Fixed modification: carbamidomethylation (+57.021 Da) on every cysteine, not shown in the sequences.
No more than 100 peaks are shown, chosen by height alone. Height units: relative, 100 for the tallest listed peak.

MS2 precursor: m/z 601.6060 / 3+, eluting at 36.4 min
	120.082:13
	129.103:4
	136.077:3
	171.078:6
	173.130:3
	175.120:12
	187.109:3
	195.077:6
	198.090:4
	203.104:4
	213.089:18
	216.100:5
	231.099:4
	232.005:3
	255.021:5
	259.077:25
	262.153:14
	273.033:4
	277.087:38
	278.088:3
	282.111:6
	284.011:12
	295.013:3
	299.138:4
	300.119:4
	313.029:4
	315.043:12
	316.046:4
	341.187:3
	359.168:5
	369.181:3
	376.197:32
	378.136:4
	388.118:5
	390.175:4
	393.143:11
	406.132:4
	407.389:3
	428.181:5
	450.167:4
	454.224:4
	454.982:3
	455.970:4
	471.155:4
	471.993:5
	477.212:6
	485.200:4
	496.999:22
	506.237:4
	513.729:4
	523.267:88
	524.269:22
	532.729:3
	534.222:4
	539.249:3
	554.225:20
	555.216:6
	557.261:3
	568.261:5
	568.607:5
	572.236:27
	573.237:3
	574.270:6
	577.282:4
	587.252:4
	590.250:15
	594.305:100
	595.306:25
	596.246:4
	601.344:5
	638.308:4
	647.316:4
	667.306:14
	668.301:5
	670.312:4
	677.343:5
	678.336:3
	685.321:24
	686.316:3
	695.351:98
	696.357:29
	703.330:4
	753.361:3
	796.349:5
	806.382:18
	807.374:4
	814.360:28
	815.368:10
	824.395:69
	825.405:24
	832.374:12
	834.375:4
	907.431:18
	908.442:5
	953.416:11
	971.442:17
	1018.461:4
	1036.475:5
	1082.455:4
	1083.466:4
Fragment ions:
175.120,y(1)
262.153,y(2)
376.197,y(3)
523.267,y(4)
594.305,y(5)
695.351,y(6)
824.395,y(7)
216.100,b(2)
590.250,b(6)
703.330,b(7)
832.374,b(8)
359.168,y(3)-NH3
506.237,y(4)-NH3
577.282,y(5)-NH3
677.343,y(6)-H2O
806.382,y(7)-H2O
807.374,y(7)-NH3
907.431,y(8)-CH4SO
953.416,y(8)-H2O
477.212,y(8)-H2O²⁺
1036.475,y(9)-CH4SO
1082.455,y(9)-H2O
670.312,y(12)-H2O²⁺
198.090,b(2)-H2O
299.138,b(3)-H2O
300.119,b(3)-NH3
428.181,b(4)-H2O
485.200,b(5)-H2O
572.236,b(6)-H2O
685.321,b(7)-H2O
814.360,b(8)-H2O
203.104,internal TE-CO
213.089,internal TE-H2O
231.099,internal TE
259.077,internal EM[Oxidation]-H2O
277.087,internal EM[Oxidation]
378.136,internal M[Oxidation]ET
388.118,internal EM[Oxidation]E-H2O
390.175,internal LEM[Oxidation]
406.132,internal EM[Oxidation]E
120.082,Imm-F
278.088,internal EM[Oxidation] 13C
524.269,y(4) 13C
573.237,b(6)-H2O 13C
595.306,y(5) 13C
696.357,y(6) 13C
815.368,b(8)-H2O 13C
825.405,y(7) 13C
908.442,y(8)-CH4SO 13C
1083.466,y(9)-H2O 13C
Likeliest peptide: QSTEGSLEM[Oxidation]ETAFNSR (confidence 0.99)
Molecular formula: C72H115N21O31S; Calculated monoisotopic mass: 1801.7789 Da; Bond coverage: 11 of 15; Protein match: Synaptotagmin-16 (SYT16, Q17RD7); Location: 299-314; Measured neutral mass: 1801.796 Da; Stretches of unproven order: Q1-S2, T3-S6

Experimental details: Taxon: Homo sapiens. The protease here was trypsin. The peptide ions were fragmented by HCD.